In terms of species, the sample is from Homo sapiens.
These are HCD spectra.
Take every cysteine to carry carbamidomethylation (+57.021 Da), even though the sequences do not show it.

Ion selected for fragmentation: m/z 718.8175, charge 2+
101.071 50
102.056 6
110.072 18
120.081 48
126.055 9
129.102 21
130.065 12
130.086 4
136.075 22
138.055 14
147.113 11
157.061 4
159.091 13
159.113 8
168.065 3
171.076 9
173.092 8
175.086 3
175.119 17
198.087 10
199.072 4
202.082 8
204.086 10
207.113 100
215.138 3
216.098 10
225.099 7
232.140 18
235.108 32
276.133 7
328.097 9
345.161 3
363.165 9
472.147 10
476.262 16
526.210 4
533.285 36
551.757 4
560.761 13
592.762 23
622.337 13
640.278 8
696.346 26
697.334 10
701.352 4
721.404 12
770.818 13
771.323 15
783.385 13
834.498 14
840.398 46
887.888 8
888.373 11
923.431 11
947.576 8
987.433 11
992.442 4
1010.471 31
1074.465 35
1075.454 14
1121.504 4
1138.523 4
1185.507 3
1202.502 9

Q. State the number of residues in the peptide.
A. Residues: 13.

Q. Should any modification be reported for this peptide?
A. Yes, the peptide bears oxidation on M5.

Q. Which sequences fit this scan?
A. SFQSM[Oxidation]GSYGPFGR
Posterior probability: 99%

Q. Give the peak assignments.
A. 207.113 (a2) | 101.071 (immonium Q) | 120.081 (immonium F) | 840.398 (y8) | 533.285 (y5) | 1074.465 (y10) | 235.108 (b2) | 1010.471 (y10-CH4SO) | 696.346 (y6) | 592.762 (y11-H2O^2) | 136.075 (immonium Y) | 232.140 (y2) | 175.119 (y1) | 476.262 (y4) | 783.385 (y7) | 923.431 (y9-CH4SO) | 987.433 (y9) | 198.087 (int QS-H2O) | 216.098 (int QS) | 363.165 (b3) | 276.133 (int FQ) | 1138.523 (y11-CH4SO) | 1185.507 (y11-NH3)